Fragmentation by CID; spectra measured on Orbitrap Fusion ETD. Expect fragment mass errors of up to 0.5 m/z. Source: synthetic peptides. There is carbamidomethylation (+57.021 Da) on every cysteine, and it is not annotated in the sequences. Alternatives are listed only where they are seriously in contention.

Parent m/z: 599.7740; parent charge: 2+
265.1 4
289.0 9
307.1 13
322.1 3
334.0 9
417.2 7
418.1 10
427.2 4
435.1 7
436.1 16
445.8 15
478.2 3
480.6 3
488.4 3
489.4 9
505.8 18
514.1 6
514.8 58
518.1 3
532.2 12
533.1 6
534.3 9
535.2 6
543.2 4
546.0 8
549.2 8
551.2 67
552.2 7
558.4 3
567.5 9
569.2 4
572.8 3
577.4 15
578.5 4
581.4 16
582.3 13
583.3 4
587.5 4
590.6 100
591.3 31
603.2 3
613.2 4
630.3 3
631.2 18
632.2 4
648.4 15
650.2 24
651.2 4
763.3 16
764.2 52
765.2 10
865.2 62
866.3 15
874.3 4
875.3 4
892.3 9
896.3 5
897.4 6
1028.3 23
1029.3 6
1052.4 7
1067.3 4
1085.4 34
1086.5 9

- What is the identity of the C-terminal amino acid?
  It is lysine (K).

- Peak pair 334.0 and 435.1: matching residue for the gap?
  Observed difference: 101.1. Matching residue: threonine (T). Residue mass: 101.0.

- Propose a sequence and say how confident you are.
  IGYTNVDECK (99%)

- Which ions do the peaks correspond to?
  590.6 prec-H2O(2+)
551.2 y4
865.2 y7
514.8 y8(2+)
764.2 y6
1085.4 y9
650.2 y5
1028.3 y8
631.2 b6-NH3
505.8 y8-H2O(2+)
436.1 y3
763.3 b7
866.3 y7+i
648.4 b6
307.1 y2
532.2 b5-NH3
418.1 y3-H2O or b4-NH3
765.2 y6+i
289.0 y2-H2O
892.3 b8
334.0 b3
1086.5 y9+i
549.2 b5
552.2 y4+i
417.2 b4-H2O
435.1 b4
1052.4 b9
1029.3 y8+i
651.2 y5+i
543.2 y9(2+)
875.3 b8-NH3
1067.3 y9-H2O
874.3 b8-H2O
630.3 b6-H2O

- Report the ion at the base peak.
  Assignment for m/z 590.6: prec-H2O(2+), i.e. the whole peptide after loss of water.

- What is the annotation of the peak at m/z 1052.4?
  The peak at m/z 1052.4 is b9: the first 9 residues (IGYTNVDEC), charge 1+.

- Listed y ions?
  y2, y3, y4, y5, y6, y7, y8 and y9.